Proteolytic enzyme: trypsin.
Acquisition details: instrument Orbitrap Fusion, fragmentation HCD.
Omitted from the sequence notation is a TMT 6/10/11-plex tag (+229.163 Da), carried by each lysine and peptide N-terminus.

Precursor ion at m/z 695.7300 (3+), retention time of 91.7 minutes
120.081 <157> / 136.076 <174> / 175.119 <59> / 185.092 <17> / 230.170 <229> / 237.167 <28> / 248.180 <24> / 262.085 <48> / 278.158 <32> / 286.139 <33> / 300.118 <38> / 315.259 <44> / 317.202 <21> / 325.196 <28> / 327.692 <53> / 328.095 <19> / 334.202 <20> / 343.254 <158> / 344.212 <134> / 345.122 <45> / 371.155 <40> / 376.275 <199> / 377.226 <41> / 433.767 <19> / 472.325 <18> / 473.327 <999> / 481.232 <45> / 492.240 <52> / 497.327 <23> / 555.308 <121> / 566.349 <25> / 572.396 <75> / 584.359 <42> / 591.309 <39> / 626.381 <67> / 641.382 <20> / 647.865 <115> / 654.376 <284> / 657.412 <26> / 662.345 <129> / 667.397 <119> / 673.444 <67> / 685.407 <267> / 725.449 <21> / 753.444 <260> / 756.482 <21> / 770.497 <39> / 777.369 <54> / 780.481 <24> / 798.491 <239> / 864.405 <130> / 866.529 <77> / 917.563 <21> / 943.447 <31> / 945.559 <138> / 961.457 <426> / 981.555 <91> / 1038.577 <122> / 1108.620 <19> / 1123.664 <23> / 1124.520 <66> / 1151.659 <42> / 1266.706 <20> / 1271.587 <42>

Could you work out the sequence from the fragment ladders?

The precursor ion at m/z 695.7300 carries charge 3+, so its neutral mass is 2084.168 Da.

y ions: C-terminus first, starting mass water plus a proton (19.018):
y1 376.275: +357.257 = K(+229.16)
y2 473.327: +97.052 = P
y3 572.396: +99.069 = V
y4 673.444: +101.048 = T
From the last y ion to the whole peptide (MH+): 1411.73 = unidentified residues

The b ladder begins at 1.007 (a proton) and is read from the N-terminus:
b1 344.212: +343.205 = N with the terminal +229.16
b3 555.308: +211.096 = a gap, perhaps N + P
b4 654.376: +99.068 = V
b5 753.444: +99.068 = V
b6 866.529: +113.085 = L/I
b7 981.555: +115.026 = D
b8 1038.577: +57.022 = G
b9 1151.659: +113.082 = L/I

b 1151.659 plus y 673.444 differs from the neutral mass plus two protons by 261.08 = a gap, perhaps M(+15.99) + N

Sequence with mass gaps: N(211.096 Da)VVLDGL(261.08 Da)TVPK. L stands for leucine or isoleucine, which have the same mass.

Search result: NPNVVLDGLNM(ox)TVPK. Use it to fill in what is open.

PN weighs 211.096, for the gap of 211.096.
NM(ox) weighs 261.078, for the gap of 261.08.
The whole peptide comes to 2084.171 Da, against 2084.168 measured.

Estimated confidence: 0.99
Labelled peaks: cleaved tag (230.170); y2++ (237.167); NM(ox) internal (262.085); LDG internal (286.139); b1 (344.212); y1 (376.275); y2 (473.327); b3 (555.308); y3 (572.396); a4 (626.381); b4 (654.376); y4 (673.444); a5 (725.449); b5 (753.444); y5-CH4SO (756.482); b6 (866.529); b7 (981.555); b8 (1038.577); a9 (1123.664); b9 (1151.659)